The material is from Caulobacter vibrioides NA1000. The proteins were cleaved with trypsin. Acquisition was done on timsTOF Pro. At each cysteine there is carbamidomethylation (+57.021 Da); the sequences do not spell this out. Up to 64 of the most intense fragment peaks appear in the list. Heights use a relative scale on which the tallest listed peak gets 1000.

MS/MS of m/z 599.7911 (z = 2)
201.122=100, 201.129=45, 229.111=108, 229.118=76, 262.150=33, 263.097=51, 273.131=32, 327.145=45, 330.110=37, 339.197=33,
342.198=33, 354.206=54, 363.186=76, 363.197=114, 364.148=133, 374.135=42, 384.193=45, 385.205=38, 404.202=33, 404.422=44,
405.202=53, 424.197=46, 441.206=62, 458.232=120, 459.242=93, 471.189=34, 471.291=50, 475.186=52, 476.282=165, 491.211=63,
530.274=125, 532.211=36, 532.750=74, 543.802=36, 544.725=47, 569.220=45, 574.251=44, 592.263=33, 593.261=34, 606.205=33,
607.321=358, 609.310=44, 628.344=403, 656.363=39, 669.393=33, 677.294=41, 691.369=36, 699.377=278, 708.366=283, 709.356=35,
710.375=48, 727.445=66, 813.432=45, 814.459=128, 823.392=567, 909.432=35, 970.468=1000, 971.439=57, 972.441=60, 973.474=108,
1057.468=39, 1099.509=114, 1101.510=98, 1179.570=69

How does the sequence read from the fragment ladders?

The precursor m/z of 599.7911 at charge 2+ translates to a neutral mass of 1197.568 Da.

y-ion series, C-terminus onward, starting at 19.018 (water plus a proton):
y2 262.150: +243.132 = a gap that may be D + K, or R + S (this step gives no order)
y3 363.197: +101.047 = T
y4 476.282: +113.085 = L/I
y5 607.321: +131.039 = M
y6 708.366: +101.045 = T
y7 823.392: +115.026 = D
y8 970.468: +147.076 = F
y9 1099.509: +129.041 = E
Whole peptide (MH+) minus the last y ion: 99.07 = V

b-ion ladder, read starting at the N-terminus, from a single proton (1.007):
b2 229.118: +228.111 = a gap that may be D + L/I, or E + V, or M + P (this step gives no order)
b4 491.211: +262.093 = a gap that may be D + F, or M + M (this step gives no order)
b5 592.263: +101.052 = T

These steps get as far as VEFDTMLT<243.132>, leaving the gaps open. L is written for L/I.

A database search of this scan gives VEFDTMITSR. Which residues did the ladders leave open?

SR accounts for the 243.132 gap (calc. 243.133).
Its calculated mass is 1197.570 Da, and the precursor gives 1197.568.

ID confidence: 0.99
Marked peaks:
ion	m/z
a2	201.12
b2	229.12
y2	262.15
y3	363.20
FDT internal	364.15
y4	476.28
b4	491.21
b5-H2O	574.25
b5	592.26
y5	607.32
y6	708.37
y7	823.39
y8	970.47
y9	1099.51